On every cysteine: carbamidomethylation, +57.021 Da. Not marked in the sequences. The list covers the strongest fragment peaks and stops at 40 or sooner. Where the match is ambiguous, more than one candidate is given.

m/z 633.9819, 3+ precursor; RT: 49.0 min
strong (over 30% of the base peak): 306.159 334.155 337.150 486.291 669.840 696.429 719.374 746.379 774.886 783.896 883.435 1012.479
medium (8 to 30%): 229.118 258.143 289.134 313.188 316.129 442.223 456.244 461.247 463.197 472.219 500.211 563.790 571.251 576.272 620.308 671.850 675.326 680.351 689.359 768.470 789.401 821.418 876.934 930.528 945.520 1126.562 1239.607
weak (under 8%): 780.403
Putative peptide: FWEVVNLEHGIDQTGR
Probability: 99%
Alternative assignments: none close
Matched intensity: 69%
Bond coverage: 11 of 15
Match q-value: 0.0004
Protein: Tubulin beta-7 chain (TUBB7, P29515)
Residues: 20-35
Interpreted peaks: int(EV) (229.118), a2 (306.159), int(VVN) (313.188), int(WE) (316.129), b2 (334.155), y8++ (442.223), int(VNLE) (456.244), y4 (461.247), b3 (463.197), y5 (576.272), y11++ (620.308), y12++ (669.840), y6 (689.359), y13++ (719.374), y7 (746.379), y14-H2O++ (774.886), y14++ (783.896), y15++ (876.934), y8 (883.435), y9 (1012.479), y11 (1239.607)

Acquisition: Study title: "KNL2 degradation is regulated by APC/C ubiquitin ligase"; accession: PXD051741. Organism: Arabidopsis thaliana. The sample: extract: IgG bead affinity purification, in-gel tryptic digest. Peptides were produced with trypsin as the protease. The spectra were recorded on maXis.